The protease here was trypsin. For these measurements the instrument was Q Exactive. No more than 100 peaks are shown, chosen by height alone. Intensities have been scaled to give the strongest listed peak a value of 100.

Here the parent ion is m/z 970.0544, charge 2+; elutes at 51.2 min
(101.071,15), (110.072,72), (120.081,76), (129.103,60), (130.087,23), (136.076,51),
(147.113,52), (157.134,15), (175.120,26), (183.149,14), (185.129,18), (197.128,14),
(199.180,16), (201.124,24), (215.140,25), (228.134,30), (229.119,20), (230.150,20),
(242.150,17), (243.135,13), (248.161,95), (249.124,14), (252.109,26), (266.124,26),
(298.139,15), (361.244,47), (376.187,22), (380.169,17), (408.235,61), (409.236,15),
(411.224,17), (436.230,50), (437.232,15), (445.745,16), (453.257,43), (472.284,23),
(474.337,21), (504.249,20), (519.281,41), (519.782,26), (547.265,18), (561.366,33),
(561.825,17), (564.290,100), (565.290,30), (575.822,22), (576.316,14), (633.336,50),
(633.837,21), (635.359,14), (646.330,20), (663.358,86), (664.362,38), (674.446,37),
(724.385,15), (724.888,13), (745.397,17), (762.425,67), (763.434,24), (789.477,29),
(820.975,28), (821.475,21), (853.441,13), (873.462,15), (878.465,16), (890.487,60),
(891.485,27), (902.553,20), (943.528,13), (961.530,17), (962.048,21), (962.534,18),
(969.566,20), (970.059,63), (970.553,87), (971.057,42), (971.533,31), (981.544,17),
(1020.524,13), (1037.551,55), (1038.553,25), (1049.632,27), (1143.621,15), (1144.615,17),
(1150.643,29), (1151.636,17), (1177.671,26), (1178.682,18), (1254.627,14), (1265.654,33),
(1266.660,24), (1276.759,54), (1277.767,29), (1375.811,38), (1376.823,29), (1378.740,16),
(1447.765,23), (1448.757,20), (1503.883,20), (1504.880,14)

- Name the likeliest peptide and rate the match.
  ALNHQVVQFIDLSLITK
Chance of being right: 0.99

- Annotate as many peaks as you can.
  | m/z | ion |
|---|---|
| 101.071 | imm. Q |
| 110.072 | imm. H |
| 120.081 | imm. F |
| 129.103 | y1-H2O |
| 130.087 | y1-NH3 |
| 147.113 | y1 |
| 157.134 | a2 |
| 185.129 | b2 |
| 197.128 | int(IT-H2O) |
| 201.124 | int(LS) |
| 215.140 | int(IT) |
| 228.134 | int(LN) |
| 229.119 | int(ID) |
| 230.150 | y2-H2O |
| 248.161 | y2 |
| 252.109 | int(NH) |
| 266.124 | int(HQ) |
| 361.244 | y3 |
| 376.187 | int(FID) |
| 380.169 | int(NHQ) |
| 408.235 | a4 |
| 409.236 | a4 isotope |
| 436.230 | b4 |
| 437.232 | b4 isotope |
| 445.745 | b8 2+ |
| 474.337 | y4 |
| 504.249 | int(QFID) |
| 519.281 | b9 2+ |
| 519.782 | b9 2+ isotope |
| 547.265 | b5-NH3 |
| 561.366 | y5 |
| 564.290 | b5 |
| 565.290 | b5 isotope |
| 575.822 | b10 2+ |
| 633.336 | b11 2+ |
| 633.837 | b11 2+ isotope |
| 635.359 | a6 |
| 646.330 | b6-NH3 |
| 663.358 | b6 |
| 664.362 | b6 isotope |
| 674.446 | y6 |
| 724.385 | b13-H2O 2+ |
| 724.888 | b13-H2O 2+ isotope |
| 745.397 | b7-NH3 |
| 762.425 | b7 |
| 763.434 | b7 isotope |
| 789.477 | y7 |
| 820.975 | y14 2+ |
| 821.475 | y14 2+ isotope |
| 873.462 | b8-NH3 |
| 890.487 | b8 |
| 891.485 | b8 isotope |
| 902.553 | y8 |
| 961.530 | precursor-NH3 2+ |
| 970.059 | precursor 2+ |
| 970.553 | precursor 2+ isotope |
| 971.057 | precursor 2+ 2nd isotope |
| 1020.524 | b9-NH3 |
| 1037.551 | b9 |
| 1038.553 | b9 isotope |
| 1049.632 | y9 |
| 1150.643 | b10 |
| 1177.671 | y10 |
| 1178.682 | y10 isotope |
| 1265.654 | b11 |
| 1266.660 | b11 isotope |
| 1276.759 | y11 |
| 1277.767 | y11 isotope |
| 1375.811 | y12 |
| 1376.823 | y12 isotope |
| 1378.740 | b12 |
| 1447.765 | b13-H2O |
| 1448.757 | b13-H2O isotope |
| 1503.883 | y13 |
| 1504.880 | y13 isotope |

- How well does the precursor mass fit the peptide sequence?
  From the calculated m/z, 970.0542, an error of +0.2 ppm follows.

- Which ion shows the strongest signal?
  m/z 564.290 is b5: the first 5 residues (ALNHQ), charge 1+.

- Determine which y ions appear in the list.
  y1, y2, y3, y4, y5, y6, y7, y8, y9, y10, y11, y12, y13 and y14.